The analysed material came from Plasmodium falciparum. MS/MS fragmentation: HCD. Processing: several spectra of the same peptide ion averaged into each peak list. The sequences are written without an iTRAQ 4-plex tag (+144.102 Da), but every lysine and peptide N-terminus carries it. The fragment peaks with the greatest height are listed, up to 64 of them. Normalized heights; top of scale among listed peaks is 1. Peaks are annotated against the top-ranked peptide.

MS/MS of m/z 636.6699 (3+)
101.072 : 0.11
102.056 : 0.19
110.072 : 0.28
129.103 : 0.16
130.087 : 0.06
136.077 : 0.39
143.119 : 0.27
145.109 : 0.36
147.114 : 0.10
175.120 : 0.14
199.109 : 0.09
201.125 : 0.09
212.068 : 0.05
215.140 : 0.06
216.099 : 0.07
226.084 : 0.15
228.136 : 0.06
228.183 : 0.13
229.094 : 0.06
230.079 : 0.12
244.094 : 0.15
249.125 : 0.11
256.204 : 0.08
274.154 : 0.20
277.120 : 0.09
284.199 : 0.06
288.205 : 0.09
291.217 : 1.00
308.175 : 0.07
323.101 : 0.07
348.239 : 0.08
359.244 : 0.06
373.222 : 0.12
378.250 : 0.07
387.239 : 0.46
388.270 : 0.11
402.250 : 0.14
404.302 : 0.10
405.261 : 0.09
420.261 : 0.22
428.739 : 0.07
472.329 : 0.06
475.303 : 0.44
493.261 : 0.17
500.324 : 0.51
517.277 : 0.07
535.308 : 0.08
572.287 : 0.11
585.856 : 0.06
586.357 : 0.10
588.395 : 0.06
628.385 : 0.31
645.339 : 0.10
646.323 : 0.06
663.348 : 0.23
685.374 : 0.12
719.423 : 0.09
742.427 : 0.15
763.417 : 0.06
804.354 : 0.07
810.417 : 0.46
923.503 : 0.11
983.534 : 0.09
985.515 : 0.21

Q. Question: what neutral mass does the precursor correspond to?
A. The calculation (m/z − 1.00728) × 3 returns 1906.988 Da.

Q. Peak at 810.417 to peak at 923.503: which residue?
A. A gap of 113.086 fits leucine or isoleucine (L/I), residue mass 113.084.

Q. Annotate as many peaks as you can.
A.
mz,ion
291.217,y1 +K
420.261,y2 +E
663.348,y4 +EN
810.417,y5 +F
923.503,y6 +I
274.154,b1 +E
387.239,b2 +I
500.324,b3 +I
628.385,b4 +Q
742.427,b5 +N
985.515,b7 +NE
402.250,y2-H2O
517.277,y3-NH3
645.339,y4-H2O
646.323,y4-NH3
359.244,a2
472.329,a3
216.099,int. NE-CO
226.084,int. NE-H2O
229.094,int. NN
244.094,int. NE
249.125,int. FE-CO
277.120,int. FE
101.072,immonium Q
102.056,immonium E
145.109,tag ion

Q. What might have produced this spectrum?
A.
1) EIIQNNEIFENEK (prob. 99%)

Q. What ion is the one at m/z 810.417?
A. The peak at m/z 810.417 is the ion y5, which here means the last 5 residues (FENEK), charge 1+.

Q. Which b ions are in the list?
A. b1, b2, b3, b4, b5 and b7.

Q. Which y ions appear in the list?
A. y1, y2, y4, y5 and y6.